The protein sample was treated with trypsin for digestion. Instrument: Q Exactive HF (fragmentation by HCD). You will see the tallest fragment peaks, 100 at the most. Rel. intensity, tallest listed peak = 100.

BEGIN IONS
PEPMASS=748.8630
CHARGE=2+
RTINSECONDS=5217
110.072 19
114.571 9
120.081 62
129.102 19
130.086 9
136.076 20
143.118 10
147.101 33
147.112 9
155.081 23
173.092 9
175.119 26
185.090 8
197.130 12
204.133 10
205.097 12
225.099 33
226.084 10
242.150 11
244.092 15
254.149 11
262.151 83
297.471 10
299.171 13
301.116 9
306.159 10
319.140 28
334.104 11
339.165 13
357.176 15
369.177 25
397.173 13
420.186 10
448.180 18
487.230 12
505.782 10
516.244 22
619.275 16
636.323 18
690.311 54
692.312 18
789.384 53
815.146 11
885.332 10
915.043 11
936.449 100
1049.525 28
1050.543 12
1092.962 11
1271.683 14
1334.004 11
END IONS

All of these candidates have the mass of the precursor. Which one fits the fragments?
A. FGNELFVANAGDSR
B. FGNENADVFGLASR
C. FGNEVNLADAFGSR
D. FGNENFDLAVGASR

Answer: A
b and y ions matched to peaks: 10 for A, 6 for B, 6 for C and 6 for D.

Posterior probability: 99%
Peak identities:
936.449: y9
262.151: y2
120.081: imm(F)
690.311: y7
789.384: y8
1049.525: y10
319.140: b3
175.119: y1
448.180: b4
619.275: y6
357.176: internal NEL
244.092: internal NE
339.165: internal NEL-H2O
487.230: y5-H2O
205.097: b2
420.186: a4
301.116: internal GNE